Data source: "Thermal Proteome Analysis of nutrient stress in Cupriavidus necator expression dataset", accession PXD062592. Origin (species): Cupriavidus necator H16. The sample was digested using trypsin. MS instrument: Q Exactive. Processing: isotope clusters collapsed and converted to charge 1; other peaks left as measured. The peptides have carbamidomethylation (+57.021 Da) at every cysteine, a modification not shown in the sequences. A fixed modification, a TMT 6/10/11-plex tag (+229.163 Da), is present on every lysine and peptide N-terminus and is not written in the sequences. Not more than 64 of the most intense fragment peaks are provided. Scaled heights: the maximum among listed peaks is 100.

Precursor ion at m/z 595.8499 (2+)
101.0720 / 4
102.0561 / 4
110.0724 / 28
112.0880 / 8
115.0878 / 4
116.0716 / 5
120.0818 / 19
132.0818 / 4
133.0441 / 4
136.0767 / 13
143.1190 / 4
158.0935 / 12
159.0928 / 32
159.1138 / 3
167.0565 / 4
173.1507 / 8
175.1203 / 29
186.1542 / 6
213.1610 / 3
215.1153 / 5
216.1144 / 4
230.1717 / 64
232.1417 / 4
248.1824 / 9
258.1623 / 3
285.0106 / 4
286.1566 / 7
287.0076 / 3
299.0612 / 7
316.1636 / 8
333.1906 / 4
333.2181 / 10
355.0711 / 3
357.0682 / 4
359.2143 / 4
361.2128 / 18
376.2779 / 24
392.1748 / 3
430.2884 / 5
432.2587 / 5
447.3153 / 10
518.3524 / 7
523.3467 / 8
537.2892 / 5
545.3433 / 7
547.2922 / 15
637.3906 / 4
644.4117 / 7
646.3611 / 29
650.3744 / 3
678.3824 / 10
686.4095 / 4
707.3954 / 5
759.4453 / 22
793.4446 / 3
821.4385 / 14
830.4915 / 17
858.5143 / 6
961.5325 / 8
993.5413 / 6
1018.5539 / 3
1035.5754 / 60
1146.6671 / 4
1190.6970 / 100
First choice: MWVIVTGR (almost certain)
Modifications: only the fixed ones | Molecular formula: C52[13C]4H92N13[15N]O12S | Backbone bonds with an ion: 7 of 7 | Protein: DUF2314 domain-containing protein (H16_A3557, Q0K5V5) | Organism: Cupriavidus necator | Order not fixed by the main ion series: none
Peak identities:
y1	175.1203
y2	232.1417
y3	333.1906
y4	432.2587
y5	545.3433
y6	644.4117
y7	830.4915
b1	361.2128
b2	547.2922
b3	646.3611
b4	759.4453
b5	858.5143
y1-NH3	158.0935
y2-NH3	215.1153
y3-NH3	316.1636
a1	333.2181
precursor	1190.6970
imm. R-NH3	112.0880
imm. W	159.0928
cleaved tag	230.1717